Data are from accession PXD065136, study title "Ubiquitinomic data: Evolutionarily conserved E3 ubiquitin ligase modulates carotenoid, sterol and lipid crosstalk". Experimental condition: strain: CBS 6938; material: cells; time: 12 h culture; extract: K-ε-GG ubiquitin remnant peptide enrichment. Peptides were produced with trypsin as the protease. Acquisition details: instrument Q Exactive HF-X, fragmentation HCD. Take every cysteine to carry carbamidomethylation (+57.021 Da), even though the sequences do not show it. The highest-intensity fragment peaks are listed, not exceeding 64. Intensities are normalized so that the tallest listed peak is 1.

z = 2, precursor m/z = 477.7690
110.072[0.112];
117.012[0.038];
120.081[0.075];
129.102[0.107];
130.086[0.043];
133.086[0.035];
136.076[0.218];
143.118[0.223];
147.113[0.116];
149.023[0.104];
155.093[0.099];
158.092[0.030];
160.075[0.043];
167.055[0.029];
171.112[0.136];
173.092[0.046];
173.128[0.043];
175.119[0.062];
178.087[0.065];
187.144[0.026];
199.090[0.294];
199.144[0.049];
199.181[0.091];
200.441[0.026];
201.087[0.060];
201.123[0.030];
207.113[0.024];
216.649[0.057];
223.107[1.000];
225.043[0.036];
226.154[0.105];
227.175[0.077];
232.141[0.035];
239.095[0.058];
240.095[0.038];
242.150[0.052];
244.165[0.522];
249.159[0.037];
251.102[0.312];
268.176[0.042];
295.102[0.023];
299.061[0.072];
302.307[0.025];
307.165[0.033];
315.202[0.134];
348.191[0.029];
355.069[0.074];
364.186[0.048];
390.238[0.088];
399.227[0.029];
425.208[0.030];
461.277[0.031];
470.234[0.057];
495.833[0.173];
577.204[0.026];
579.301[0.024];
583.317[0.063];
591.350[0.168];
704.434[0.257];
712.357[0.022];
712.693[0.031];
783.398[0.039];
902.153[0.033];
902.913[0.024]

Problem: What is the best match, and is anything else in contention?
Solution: SYLIYAPK
Conf.: very strong, 99%

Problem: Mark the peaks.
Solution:
| m/z | ion |
|---|---|
| 129.102 | y1-H2O |
| 130.086 | y1-NH3 |
| 136.076 | imm Y |
| 147.113 | y1 |
| 199.181 | internal LI-CO |
| 223.107 | a2 |
| 226.154 | y2-H2O |
| 227.175 | internal LI |
| 244.165 | y2 |
| 251.102 | b2 |
| 315.202 | y3 |
| 348.191 | internal IYA |
| 364.186 | b3 |
| 390.238 | internal YLI |
| 461.277 | internal LIYA |
| 591.350 | y5 |
| 704.434 | y6 |

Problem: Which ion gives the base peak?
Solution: Ion: a2. m/z: 223.107. Corresponds to the first 2 residues (SY), charge 1+, minus CO.